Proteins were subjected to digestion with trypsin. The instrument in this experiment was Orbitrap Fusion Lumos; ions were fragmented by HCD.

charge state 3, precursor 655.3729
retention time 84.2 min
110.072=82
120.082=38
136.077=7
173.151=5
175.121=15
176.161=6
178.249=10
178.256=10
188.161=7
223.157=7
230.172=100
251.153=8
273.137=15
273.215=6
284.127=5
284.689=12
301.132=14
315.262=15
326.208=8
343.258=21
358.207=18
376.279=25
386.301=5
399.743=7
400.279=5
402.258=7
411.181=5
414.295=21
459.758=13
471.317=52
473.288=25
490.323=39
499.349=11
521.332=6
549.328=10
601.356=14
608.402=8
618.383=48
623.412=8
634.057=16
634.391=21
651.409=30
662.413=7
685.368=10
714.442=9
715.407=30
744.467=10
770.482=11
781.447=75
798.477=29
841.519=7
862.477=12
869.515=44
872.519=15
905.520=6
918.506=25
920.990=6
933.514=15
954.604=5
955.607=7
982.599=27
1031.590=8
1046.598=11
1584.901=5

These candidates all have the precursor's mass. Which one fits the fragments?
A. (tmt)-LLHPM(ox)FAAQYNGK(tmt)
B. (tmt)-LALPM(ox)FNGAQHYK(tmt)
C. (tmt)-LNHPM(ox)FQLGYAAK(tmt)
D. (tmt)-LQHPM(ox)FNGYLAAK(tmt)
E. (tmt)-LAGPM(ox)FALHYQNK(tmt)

E fits best. For the b and y ions, the match counts are 2 for A, 3 for B, 2 for C, 3 for D and 14 for E.

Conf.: high, 99%
Interpreted peaks: 376.279 = y1, 490.323 = y2, 618.383 = y3, 781.447 = y4, 918.506 = y5, 459.758 = y5 2+, 1031.590 = y6, 343.258 = b1, 414.295 = b2, 471.317 = b3, 715.407 = b5, 862.477 = b6, 933.514 = b7, 1046.598 = b8, 601.356 = y3-NH3, 651.409 = b5-CH4SO, 798.477 = b6-CH4SO, 869.515 = b7-CH4SO, 982.599 = b8-CH4SO, 315.262 = a1, 386.301 = a2, 905.520 = a7, 223.157 = internal-LH-CO, 251.153 = internal-LH, 273.137 = internal-HY-CO, 301.132 = internal-HY, 110.072 = immonium H, 120.082 = immonium F, 136.077 = immonium Y, 230.172 = intact tag